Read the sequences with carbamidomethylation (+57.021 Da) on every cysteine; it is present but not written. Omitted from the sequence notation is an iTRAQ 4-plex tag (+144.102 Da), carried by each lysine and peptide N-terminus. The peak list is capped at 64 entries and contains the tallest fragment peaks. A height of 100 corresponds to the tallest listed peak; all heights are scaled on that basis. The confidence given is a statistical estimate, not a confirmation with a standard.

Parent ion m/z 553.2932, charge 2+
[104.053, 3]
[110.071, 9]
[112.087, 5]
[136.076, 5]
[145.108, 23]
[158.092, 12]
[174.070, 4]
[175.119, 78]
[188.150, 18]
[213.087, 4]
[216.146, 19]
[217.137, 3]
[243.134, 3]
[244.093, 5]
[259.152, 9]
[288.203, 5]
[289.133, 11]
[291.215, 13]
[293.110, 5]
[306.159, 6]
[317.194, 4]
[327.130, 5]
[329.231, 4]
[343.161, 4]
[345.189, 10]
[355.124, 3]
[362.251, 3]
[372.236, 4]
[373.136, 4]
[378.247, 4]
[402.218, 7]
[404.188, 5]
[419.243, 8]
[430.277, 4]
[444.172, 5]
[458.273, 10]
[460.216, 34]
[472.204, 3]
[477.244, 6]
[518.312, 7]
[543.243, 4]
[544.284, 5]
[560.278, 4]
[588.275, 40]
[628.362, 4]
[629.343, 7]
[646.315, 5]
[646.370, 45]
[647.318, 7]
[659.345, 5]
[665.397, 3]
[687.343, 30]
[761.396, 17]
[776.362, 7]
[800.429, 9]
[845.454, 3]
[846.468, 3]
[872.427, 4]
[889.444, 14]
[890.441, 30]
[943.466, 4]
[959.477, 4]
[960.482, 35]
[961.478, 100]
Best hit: AEDQVLMR
ID confidence: confident
Mods: only the fixed ones | Calculated monoisotopic mass: 1104.5719 Da | Intensity explained: 60% | Backbone bonds with an ion: 7 of 7 | Residues the ladder does not order: none
Peak assignments:
104.053  immonium M
112.087  immonium R-NH3
145.108  cleaved tag
158.092  y1-NH3
175.119  y1
188.150  a1
216.146  b1
244.093  internal DQ
289.133  y2-NH3
306.159  y2
317.194  a2
343.161  internal DQV
345.189  b2
355.124  internal EDQ-H2O
373.136  internal EDQ
402.218  y3-NH3
419.243  y3
460.216  b3
472.204  internal EDQV
518.312  y4
544.284  precursor-H2O(2+)
560.278  a4
588.275  b4
629.343  y5-NH3
646.370  y5
659.345  a5
687.343  b5
761.396  y6
800.429  b6
872.427  y7-H2O
890.441  y7

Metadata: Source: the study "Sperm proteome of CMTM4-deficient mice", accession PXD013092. The sample comes from Mus musculus. Conditions of this sample: material: sperm; itraq mix: Cmtm4 knockout and wild type. Digestion protease: trypsin. Source instrument: Q Exactive.